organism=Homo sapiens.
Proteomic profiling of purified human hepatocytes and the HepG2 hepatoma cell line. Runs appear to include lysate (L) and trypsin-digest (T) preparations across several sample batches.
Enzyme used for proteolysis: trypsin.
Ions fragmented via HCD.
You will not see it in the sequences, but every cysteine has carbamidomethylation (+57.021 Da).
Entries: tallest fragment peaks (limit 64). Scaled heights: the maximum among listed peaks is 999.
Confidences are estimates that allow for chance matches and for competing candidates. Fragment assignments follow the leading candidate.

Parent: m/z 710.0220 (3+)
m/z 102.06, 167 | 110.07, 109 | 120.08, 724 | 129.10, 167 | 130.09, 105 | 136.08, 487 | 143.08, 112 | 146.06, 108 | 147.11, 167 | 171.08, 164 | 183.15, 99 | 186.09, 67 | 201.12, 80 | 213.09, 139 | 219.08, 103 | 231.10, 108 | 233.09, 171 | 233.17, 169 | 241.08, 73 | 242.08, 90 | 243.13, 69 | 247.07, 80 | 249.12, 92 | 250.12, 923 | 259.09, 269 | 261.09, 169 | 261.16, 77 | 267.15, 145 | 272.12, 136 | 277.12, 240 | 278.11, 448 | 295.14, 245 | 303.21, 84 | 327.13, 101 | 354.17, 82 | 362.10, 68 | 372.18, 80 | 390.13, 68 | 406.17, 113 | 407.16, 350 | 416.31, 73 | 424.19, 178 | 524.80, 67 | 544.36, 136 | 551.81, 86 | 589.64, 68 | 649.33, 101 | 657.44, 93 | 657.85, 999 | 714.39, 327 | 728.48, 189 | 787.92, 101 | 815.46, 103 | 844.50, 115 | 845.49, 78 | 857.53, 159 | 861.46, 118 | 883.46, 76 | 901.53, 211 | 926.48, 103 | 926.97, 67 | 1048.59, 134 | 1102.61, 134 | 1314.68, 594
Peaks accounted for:
147.11: y1
303.21: y2
544.36: y4
657.44: y5
728.48: y6
1102.61: y9
551.81: y9^2+
1314.68: y11
657.85: y11^2+
714.39: y12^2+
787.92: y13^2+
861.46: y14^2+
278.11: b2
407.16: b3
129.10: y1-H2O
130.09: y1-NH3
649.33: y11-NH3^2+
261.09: b2-NH3
390.13: b3-NH3
250.12: a2
213.09: internal-PD
233.17: internal-FL-CO
249.12: internal-EF-CO
261.16: internal-FL
267.15: internal-FF-CO
277.12: internal-EF
295.14: internal-FF
327.13: internal-PDN
406.17: internal-EFF-H2O
424.19: internal-EFF
102.06: immonium E
120.08: immonium F
136.08: immonium Y
Best candidate: NYEFFLPDNMEALQIRK
ID confidence: 99%
Molecular formula: C97H146N24O28S
Precursor error: -0.8 ppm
Explained intensity: 71%
Protein match: 6-phosphofructo-2-kinase/fructose-2,6-bisphosphatase 1 (PFKFB1, P16118)
Position in protein: 90-106
Taxon: Homo sapiens
Residues whose order the peaks leave open: N1-Y2, P7-D8, N9-E11, Q14-I15